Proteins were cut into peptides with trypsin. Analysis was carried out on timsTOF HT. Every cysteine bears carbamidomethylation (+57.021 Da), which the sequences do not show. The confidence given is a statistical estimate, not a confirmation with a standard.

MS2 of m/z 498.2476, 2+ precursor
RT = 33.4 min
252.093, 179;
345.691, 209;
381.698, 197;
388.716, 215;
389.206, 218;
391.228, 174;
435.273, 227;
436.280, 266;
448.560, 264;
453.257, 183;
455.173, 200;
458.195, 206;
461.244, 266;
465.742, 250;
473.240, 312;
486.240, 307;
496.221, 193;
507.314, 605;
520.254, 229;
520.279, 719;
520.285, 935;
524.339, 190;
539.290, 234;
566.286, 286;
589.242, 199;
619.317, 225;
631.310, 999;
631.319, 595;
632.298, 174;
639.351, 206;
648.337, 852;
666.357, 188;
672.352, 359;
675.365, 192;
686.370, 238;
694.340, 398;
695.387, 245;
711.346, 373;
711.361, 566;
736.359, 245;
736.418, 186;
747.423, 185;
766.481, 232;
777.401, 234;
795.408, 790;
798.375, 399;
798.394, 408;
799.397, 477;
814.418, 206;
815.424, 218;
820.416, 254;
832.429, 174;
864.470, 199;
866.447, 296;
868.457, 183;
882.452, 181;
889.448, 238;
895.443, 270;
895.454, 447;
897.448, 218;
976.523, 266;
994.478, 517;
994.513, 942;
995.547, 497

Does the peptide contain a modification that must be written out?
None to report.

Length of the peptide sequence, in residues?
Its length is 8 residues.

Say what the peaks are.
520.28 [y4], 648.34 [y5 +Q], 795.41 [y6 +F], 866.45 [y7 +A], 631.31 [y5-NH3], 777.40 [y6-H2O], 389.21 [y6-H2O^2], 458.20 [b4-H2O], 589.24 [b5-H2O]

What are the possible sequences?
1) EAFQMLEK [99%]